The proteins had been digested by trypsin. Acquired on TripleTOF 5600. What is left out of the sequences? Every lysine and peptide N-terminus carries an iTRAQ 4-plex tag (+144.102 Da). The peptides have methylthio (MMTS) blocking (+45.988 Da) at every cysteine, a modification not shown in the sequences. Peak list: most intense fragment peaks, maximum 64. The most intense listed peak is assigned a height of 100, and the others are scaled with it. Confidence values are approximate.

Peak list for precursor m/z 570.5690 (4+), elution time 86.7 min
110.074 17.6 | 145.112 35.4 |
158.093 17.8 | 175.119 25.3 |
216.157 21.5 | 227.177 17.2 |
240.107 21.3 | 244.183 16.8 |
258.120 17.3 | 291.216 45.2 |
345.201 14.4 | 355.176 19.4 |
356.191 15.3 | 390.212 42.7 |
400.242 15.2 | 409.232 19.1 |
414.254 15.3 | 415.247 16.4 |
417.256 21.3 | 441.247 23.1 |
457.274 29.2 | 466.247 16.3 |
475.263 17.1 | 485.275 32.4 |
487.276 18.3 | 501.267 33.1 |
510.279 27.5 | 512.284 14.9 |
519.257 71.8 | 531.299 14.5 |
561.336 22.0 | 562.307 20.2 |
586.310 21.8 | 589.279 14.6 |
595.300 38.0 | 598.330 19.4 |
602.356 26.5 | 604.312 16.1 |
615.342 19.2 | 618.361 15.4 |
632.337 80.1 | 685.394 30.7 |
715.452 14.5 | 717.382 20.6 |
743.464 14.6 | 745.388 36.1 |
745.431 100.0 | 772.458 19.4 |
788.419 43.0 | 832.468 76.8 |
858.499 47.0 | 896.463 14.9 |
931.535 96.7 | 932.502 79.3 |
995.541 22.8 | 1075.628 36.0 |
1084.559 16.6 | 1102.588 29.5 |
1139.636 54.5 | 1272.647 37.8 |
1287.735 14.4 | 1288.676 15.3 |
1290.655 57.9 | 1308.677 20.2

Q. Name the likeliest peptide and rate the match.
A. {"SGKGQADSTSTLLLLEQSR": "very strong, 99%"}

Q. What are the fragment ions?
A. [(745.431, "y6+"), (632.337, "y5+"), (932.502, "b7+"), (519.257, "y4+"), (1290.655, "b11-H2O+"), (858.499, "y7+"), (390.212, "y3+"), (595.300, "b10-H2O++"), (501.267, "b8-H2O++"), (1102.588, "b9-H2O+"), (510.279, "b8++"), (175.119, "y1+"), (1308.677, "b11+"), (158.093, "y1-NH3+"), (604.312, "b10++"), (400.242, "b6-H2O++")]